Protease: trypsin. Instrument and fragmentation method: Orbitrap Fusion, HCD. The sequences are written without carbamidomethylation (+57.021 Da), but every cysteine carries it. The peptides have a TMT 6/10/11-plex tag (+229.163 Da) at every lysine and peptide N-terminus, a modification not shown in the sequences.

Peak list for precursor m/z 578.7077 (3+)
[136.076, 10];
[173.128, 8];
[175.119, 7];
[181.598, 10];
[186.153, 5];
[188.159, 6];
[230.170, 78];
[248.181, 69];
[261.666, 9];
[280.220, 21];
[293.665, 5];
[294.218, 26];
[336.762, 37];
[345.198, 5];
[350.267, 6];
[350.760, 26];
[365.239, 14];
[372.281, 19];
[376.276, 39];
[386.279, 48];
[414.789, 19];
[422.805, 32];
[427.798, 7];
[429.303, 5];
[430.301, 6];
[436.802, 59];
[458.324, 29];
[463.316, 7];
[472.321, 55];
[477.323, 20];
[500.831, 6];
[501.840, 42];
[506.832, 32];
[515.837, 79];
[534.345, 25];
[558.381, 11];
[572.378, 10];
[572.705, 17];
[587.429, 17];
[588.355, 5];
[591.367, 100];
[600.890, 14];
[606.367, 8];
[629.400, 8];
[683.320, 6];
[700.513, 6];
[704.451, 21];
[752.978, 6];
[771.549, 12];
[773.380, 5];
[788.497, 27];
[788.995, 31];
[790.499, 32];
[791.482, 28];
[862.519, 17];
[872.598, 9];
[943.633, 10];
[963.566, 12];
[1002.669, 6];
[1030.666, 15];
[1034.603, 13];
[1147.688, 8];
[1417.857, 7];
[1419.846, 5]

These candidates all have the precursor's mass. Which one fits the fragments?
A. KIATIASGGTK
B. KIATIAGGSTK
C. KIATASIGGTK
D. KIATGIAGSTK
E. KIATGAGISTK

Pick C, KIATASIGGTK. The b and y ion matches total 19 for A, 15 for B, 25 for C, 15 for D and 16 for E.

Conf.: almost certain, 99%
Ions assigned:
m/z 376.276: y_1
m/z 477.323: y_2
m/z 534.345: y_3
m/z 591.367: y_4
m/z 704.451: y_5
m/z 791.482: y_6
m/z 862.519: y_7
m/z 963.566: y_8
m/z 1034.603: y_9
m/z 1147.688: y_10
m/z 587.429: b_1
m/z 294.218: b_1^2
m/z 700.513: b_2
m/z 350.760: b_2^2
m/z 771.549: b_3
m/z 386.279: b_3^2
m/z 872.598: b_4
m/z 436.802: b_4^2
m/z 943.633: b_5
m/z 472.321: b_5^2
m/z 1030.666: b_6
m/z 515.837: b_6^2
m/z 572.378: b_7^2
m/z 600.890: b_8^2
m/z 629.400: b_9^2
m/z 427.798: b_4-18^2
m/z 463.316: b_5-18^2
m/z 506.832: b_6-18^2
m/z 1002.669: a_6
m/z 572.705: precursor-18^3
m/z 230.170: whole tag